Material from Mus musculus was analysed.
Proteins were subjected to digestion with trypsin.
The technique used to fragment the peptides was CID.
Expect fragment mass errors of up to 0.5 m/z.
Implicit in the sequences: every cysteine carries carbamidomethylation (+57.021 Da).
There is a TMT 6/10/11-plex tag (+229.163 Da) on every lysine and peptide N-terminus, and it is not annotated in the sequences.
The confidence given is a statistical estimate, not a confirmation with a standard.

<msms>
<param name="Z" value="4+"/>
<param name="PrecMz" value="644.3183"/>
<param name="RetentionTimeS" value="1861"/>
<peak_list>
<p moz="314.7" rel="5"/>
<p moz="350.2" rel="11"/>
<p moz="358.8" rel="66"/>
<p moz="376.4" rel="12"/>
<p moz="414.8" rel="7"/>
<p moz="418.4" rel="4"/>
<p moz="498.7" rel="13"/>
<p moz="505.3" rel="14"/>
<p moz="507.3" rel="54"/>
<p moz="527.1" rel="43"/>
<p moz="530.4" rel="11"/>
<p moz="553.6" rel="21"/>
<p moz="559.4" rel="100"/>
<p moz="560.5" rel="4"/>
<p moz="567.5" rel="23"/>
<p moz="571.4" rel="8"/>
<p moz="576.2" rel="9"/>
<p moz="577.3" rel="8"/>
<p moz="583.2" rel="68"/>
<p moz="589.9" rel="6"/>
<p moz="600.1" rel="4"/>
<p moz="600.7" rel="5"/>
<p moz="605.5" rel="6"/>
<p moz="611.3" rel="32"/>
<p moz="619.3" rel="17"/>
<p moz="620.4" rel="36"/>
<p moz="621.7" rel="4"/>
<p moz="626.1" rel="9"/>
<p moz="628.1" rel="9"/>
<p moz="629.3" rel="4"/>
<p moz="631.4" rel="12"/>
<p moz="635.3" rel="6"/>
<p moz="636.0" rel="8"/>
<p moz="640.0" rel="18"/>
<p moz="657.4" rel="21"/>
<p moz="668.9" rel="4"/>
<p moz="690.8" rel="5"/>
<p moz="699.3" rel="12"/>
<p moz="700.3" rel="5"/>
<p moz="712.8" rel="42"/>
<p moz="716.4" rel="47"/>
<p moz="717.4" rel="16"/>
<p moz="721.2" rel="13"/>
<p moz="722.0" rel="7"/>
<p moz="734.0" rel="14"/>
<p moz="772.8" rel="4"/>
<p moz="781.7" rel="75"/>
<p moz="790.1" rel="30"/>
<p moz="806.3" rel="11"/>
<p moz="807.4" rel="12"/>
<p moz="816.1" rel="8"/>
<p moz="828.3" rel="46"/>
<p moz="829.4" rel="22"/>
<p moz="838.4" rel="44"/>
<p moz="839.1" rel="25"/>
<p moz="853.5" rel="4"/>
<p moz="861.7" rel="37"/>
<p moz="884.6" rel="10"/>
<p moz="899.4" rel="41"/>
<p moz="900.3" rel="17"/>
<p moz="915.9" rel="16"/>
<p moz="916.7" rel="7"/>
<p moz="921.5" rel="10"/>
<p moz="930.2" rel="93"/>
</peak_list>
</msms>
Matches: {"NNLGAEAPHQNGECHPNEK": 0.99}
Calculated mass: 2573.2447 Da
Matched intensity: 75%
Bond coverage: 14 of 18
Organism: Mus musculus
Precursor neutral mass: 2573.244 Da
What each peak is:
358.8: y4++
376.4: y1+
505.3: y2+
507.3: y6++
527.1: y11+++
559.4: y12+++
567.5: b9++
571.4: b3+
583.2: y13+++
619.3: y3+
620.4: b15+++
626.1: y14+++
628.1: b4+
629.3: b4+ M+1
631.4: b10++
640.0: precursor-H2O++++
657.4: y9++
699.3: b5+
700.3: b5+ M+1
716.4: y4+
717.4: y4+ M+1
721.2: y10++
781.7: b13++
790.1: y11++
828.3: b6+
829.4: b6+ M+1
838.4: y12++
853.5: y5+
861.7: b14++
899.4: b7+
900.3: b7+ M+1
930.2: b15++